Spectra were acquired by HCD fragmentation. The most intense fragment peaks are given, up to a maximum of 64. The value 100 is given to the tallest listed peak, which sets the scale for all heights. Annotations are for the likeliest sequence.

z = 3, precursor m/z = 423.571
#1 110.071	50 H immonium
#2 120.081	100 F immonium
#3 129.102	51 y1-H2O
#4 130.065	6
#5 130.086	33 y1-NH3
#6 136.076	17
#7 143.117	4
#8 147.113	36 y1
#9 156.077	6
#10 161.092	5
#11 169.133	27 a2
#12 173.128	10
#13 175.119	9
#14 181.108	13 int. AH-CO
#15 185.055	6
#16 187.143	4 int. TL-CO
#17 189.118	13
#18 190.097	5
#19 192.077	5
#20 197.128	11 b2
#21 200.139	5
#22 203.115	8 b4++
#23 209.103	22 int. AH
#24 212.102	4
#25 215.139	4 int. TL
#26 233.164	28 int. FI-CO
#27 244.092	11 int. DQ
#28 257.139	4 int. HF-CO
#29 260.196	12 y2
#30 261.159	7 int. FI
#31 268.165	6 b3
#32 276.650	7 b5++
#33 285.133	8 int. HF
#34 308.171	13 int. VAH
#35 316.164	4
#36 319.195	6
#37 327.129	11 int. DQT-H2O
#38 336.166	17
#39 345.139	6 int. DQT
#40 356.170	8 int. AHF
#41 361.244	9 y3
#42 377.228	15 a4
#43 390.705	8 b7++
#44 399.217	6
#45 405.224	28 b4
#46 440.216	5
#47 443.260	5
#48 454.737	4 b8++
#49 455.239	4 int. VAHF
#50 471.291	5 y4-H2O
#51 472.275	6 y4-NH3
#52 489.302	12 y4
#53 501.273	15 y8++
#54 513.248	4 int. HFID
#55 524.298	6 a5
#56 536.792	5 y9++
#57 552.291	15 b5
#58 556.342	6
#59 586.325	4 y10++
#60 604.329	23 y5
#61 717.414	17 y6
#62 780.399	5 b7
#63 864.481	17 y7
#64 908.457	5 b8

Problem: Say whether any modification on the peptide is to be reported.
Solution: Negative.

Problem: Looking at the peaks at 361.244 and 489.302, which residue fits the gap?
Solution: Delta = 128.058; match: glutamine (Q) (residue mass 128.059).

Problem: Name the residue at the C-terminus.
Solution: Residue: lysine (K).

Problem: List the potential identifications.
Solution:
- PVAHFIDQTLK [high]

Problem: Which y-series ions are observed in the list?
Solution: y1, y2, y3, y4, y5, y6, y7, y8, y9 and y10.

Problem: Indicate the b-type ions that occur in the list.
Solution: b2, b3, b4, b5, b7 and b8.